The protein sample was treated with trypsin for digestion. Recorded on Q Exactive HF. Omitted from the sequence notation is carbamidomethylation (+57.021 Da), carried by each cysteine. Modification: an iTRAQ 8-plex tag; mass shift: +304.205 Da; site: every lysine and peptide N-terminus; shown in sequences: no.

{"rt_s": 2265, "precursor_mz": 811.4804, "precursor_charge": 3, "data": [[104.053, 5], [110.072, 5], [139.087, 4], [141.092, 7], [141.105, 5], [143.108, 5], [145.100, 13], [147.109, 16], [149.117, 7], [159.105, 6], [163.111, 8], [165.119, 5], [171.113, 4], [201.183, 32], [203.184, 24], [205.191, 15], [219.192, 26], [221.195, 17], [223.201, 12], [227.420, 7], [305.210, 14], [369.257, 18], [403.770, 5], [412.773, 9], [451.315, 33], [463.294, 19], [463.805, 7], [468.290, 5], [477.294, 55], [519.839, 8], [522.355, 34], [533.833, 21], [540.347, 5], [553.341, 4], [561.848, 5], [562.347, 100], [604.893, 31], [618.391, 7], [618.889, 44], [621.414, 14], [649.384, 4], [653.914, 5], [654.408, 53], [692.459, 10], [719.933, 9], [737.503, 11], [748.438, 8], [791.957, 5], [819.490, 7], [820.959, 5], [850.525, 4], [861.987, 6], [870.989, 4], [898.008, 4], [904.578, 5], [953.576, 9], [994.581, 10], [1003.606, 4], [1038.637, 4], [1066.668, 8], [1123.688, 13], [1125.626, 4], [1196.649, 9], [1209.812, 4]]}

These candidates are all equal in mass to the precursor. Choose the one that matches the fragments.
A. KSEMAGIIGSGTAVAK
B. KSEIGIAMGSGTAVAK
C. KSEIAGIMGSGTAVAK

Pick B, KSEIGIAMGSGTAVAK. In terms of matched b and y ions, the counts are 15 for A, 23 for B and 19 for C.

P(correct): 0.99
Interpreted peaks: 451.315 y1 +K | 522.355 y2 +A | 621.414 y3 +V | 692.459 y4 +A | 850.525 y6 +GT | 994.581 y8 +GS | 1125.626 y9 +M | 1196.649 y10 +A | 737.503 b1 +K | 369.257 b1^2 | 412.773 b2^2 +S | 953.576 b3 +E | 477.294 b3^2 | 1066.668 b4 +I | 533.833 b4^2 | 1123.688 b5 +G | 562.347 b5^2 | 618.889 b6^2 +I | 654.408 b7^2 +A | 719.933 b8^2 +M | 748.438 b9^2 +G | 791.957 b10^2 +S | 870.989 b12^2 +GT | 403.770 b2-18^2 | 468.290 b3-18^2 | 553.341 b5-18^2 | 861.987 b12-18^2 | 898.008 b13-17^2 | 171.113 internal IG | 104.053 immonium M | 305.210 whole tag